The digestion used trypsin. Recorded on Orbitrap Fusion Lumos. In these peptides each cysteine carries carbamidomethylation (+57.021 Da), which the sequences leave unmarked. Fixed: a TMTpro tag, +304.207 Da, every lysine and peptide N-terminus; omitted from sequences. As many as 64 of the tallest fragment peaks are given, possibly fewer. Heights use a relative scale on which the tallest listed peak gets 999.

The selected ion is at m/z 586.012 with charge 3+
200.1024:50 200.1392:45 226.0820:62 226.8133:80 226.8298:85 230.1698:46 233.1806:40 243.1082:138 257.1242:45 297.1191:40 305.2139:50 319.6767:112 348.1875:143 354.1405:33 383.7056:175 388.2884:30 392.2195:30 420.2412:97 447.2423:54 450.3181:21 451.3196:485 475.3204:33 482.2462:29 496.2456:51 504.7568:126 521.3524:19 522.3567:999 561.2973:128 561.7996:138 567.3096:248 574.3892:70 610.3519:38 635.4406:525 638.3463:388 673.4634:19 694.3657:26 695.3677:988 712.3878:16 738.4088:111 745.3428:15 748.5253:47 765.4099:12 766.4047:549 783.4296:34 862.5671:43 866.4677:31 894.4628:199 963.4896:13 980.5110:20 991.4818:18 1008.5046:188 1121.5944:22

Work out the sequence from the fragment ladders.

For the precursor at m/z 586.012 in charge state 3+, the neutral mass is 1755.014 Da.

The y ladder begins at 19.018 (water plus a proton) and is read from the C-terminus:
y1 451.3196: +432.3018 = K(+304.21)
y2 522.3567: +71.0371 = A
y3 635.4406: +113.0839 = L/I
y4 748.5253: +113.0847 = L/I
y5 862.5671: +114.0418 = N
Whole peptide (MH+) minus the last y ion: 893.45 = a gap (residues unknown)

b ions in order from the N-terminus, measured from a proton (1.007):
b1 420.2412: +419.2339 = D with the terminal +304.21
b2 567.3096: +147.0684 = F
b3 638.3463: +71.0367 = A
b4 695.3677: +57.0214 = G
b5 766.4047: +71.0370 = A
b6 894.4628: +128.0581 = Q
b7 1008.5046: +114.0418 = N
b8 1121.5944: +113.0898 = L/I
Delta mass, final b ion to full peptide (MH+ minus water): 616.42 = a gap (residues unknown)

The peptide that matches is DFAGAQNLLAK, with a calculated mass of 1755.018 Da. Note that the steps do not separate L from I.

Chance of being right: 0.99
Marked peaks:
522.3567	y2+
695.3677	b4+
766.4047	b5+
635.4406	y3+
451.3196	y1+
638.3463	b3+
567.3096	b2+
894.4628	b6+
1008.5046	b7+
243.1082	internal QN
738.4088	a5+
420.2412	b1+
305.2139	tag ion
200.1024	internal AQ
748.5253	y4+
257.1242	internal GAQ
862.5671	y5+
610.3519	a3+
866.4677	a6+
1121.5944	b8+
980.5110	a7+
991.4818	b7-NH3+